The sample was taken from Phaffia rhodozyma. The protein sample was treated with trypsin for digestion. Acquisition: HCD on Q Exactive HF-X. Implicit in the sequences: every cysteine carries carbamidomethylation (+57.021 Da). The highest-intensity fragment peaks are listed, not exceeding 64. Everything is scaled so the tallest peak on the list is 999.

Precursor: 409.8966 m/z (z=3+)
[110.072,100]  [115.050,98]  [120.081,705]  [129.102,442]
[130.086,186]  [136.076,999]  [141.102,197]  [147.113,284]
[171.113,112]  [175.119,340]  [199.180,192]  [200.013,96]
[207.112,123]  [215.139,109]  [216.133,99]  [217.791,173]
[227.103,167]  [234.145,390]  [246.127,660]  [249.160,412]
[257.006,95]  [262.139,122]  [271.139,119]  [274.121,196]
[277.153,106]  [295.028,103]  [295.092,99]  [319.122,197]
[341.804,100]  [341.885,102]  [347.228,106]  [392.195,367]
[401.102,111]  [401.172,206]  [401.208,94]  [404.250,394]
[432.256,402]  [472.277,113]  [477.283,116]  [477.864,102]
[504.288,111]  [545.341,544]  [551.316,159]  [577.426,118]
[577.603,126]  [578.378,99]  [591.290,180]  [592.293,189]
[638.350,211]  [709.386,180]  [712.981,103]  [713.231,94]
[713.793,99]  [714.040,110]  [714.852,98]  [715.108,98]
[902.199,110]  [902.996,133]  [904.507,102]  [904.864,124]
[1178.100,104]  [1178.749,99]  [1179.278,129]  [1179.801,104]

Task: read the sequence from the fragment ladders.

A precursor at m/z 409.8966 with charge 3+ means a neutral mass of 1226.668 Da.

y-ion ladder, read starting at the C-terminus, from H2O plus a proton (19.018):
y1 147.113: +128.095 = K
y2 234.145: +87.032 = S
y3 347.228: +113.083 = L/I
y4 404.250: +57.022 = G
y5 551.316: +147.066 = F
y6 638.350: +87.034 = S
y7 709.386: +71.036 = A
From the final y ion to the whole peptide (MH+): 518.29 = an unassigned stretch

These singly charged ions give only part of the sequence: <gap 518.29>ASFGLSK. Leu and Ile weigh the same, so both are written L.

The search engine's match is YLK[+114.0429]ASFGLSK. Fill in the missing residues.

518.29 = YLK[+114.0429] (calculated 518.285)
The peptide's calculated mass is 1226.666 Da.

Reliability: 0.99
Matched peaks: 136.08 [immonium Y], 120.08 [immonium F], 129.10 [y1-H2O], 249.16 [a2], 404.25 [y4], 234.15 [y2], 147.11 [y1], 638.35 [y6], 130.09 [y1-NH3], 709.39 [y7], 551.32 [y5], 347.23 [y3], 277.15 [b2], 216.13 [y2-H2O]